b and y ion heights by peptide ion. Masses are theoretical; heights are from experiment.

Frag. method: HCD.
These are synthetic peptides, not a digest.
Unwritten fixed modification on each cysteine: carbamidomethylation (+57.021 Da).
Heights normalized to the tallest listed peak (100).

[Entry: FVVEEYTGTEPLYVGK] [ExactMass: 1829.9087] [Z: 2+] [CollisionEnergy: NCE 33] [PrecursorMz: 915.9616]
676.403 : 100 y6
247.144 : 97 b2
303.203 : 53 y3
963.515 : 47 y9
204.134 : 46 y2
1064.562 : 44 y10
346.213 : 37 b3
466.266 : 36 y4
147.113 : 23 y1
1356.668 : 19 y12
1227.626 : 19 y11
475.255 : 15 b4
906.493 : 14 y8
$$$$

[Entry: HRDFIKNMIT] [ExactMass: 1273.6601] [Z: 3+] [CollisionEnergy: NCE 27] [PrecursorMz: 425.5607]
521.766 : 100 b8++
120.066 : 72 y1
578.308 : 43 b9++
456.246 : 33 b7++
669.347 : 20 b5
399.224 : 14 b6++
797.442 : 9 b6
205.101 : 9 b3++
556.263 : 5 b4
409.194 : 4 b3
335.177 : 4 b5++
278.635 : 3 b4++
911.485 : 3 b7
606.328 : 3 y5
233.150 : 3 y2
$$$$

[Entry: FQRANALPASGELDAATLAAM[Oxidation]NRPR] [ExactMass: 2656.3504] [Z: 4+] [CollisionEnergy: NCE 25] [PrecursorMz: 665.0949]
619.648 : 100 y18+++
928.968 : 94 y18++
801.437 : 65 b7
688.353 : 34 b6
844.923 : 28 y16++
880.441 : 14 y17++
344.680 : 13 b6++
689.351 : 12 y5
401.222 : 9 b7++
651.833 : 9 y12++
708.375 : 8 y13++
772.896 : 5 y14++
594.319 : 5 y11++
449.748 : 4 b8++
345.179 : 4 y5++
485.267 : 3 b9++
657.342 : 2 y19+++
528.783 : 2 b10++
617.315 : 2 b5
969.526 : 2 b9
558.801 : 2 y10++
432.235 : 2 b3
309.161 : 1 b5++
621.815 : 1 b12++
771.389 : 1 b15++
898.489 : 1 b8
563.618 : 1 y16+++
523.282 : 1 y9++
272.172 : 1 y2
276.134 : 1 b2
$$$$